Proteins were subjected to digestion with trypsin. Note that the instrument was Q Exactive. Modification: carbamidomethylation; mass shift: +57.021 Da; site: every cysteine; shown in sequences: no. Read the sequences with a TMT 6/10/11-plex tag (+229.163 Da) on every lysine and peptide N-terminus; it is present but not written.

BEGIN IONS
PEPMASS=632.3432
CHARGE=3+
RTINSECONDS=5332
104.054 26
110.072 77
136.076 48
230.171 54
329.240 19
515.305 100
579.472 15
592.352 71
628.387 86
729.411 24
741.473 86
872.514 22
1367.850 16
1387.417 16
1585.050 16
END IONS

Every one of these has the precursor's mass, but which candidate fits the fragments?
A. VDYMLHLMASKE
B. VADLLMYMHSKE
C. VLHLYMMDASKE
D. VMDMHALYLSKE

VADLLMYMHSKE, choice B.

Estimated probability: 99%
Fragment annotation: 104.054 is imm. M; 110.072 is imm. H; 136.076 is imm. Y; 230.171 is tag ion; 329.240 is b(1); 515.305 is b(3); 592.352 is y(3); 628.387 is b(4); 729.411 is y(4); 741.473 is b(5); 872.514 is b(6)